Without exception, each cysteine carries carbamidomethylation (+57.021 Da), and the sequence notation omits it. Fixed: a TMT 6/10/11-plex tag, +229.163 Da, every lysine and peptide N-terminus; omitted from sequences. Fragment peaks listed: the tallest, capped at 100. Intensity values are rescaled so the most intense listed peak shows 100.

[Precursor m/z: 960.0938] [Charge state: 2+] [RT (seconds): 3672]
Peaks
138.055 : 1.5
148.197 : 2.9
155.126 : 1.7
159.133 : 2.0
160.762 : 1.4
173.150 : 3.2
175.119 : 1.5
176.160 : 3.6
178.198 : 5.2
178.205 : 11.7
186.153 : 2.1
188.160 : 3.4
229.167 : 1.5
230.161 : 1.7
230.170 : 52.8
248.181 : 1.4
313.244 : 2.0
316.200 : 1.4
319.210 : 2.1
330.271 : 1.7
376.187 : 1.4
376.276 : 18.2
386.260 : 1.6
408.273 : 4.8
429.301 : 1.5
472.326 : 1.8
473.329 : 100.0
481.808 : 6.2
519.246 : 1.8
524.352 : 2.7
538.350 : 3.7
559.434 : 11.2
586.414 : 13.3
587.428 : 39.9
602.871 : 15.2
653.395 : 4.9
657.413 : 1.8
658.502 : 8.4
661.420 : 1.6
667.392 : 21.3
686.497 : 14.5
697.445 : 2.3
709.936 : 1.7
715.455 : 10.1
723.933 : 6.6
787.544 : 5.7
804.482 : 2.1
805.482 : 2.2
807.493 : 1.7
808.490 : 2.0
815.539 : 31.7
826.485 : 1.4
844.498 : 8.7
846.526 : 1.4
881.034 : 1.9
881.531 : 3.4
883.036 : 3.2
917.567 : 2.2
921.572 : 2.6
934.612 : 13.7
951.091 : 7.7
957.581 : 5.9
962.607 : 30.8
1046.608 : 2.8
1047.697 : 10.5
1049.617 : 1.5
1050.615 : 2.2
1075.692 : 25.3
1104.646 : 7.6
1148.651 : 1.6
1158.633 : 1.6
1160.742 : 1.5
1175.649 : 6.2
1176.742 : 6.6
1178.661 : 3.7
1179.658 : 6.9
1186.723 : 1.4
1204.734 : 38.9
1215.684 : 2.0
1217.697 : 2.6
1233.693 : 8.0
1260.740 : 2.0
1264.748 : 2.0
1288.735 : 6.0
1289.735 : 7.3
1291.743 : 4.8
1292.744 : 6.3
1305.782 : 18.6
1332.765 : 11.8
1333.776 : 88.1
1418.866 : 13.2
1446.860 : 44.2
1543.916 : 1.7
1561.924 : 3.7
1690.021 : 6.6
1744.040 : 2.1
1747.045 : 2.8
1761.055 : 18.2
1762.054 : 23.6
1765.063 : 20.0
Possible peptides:
1. KVEFIEELPK	99%
PTMs: only the fixed ones; Chemical formula: C82[13C]12H154N15[15N]3O23; Monoisotopic mass: 1918.1748 Da; Mass error: -0.9 ppm; Matched intensity: 75%; Bond coverage: 9 of 9; From protein: Acyl-coenzyme A synthetase ACSM3, mitochondrial (Acsm3, Q3UNX5); Species: Mus musculus; Residues the ladder does not order: none
Matched peaks:
- 230.170: intact tag
- 376.187: internal VEF
- 376.276: y1
- 473.329: y2
- 519.246: internal EFIE
- 538.350: b5++
- 559.434: a1
- 586.414: y3
- 587.428: b1
- 602.871: b6++
- 658.502: a2
- 667.392: b7++
- 686.497: b2
- 697.445: y4-H2O
- 715.455: y4
- 723.933: b8++
- 787.544: a3
- 815.539: b3
- 826.485: y5-H2O
- 844.498: y5
- 934.612: a4
- 951.091: precursor-H2O++
- 957.581: y6
- 962.607: b4
- 1047.697: a5
- 1075.692: b5
- 1104.646: y7
- 1176.742: a6
- 1186.723: b6-H2O
- 1204.734: b6
- 1215.684: y8-H2O
- 1233.693: y8
- 1305.782: a7
- 1332.765: y9
- 1333.776: b7
- 1418.866: a8
- 1446.860: b8
- 1543.916: b9

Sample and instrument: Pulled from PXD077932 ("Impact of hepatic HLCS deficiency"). The sample was obtained from Mus musculus. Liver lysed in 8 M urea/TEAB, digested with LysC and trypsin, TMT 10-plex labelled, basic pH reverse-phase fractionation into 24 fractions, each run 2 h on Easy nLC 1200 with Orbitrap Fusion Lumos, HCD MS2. Peptides were generated by digestion with trypsin. The measurements used Orbitrap Fusion Lumos as the mass spectrometer and HCD for fragmentation.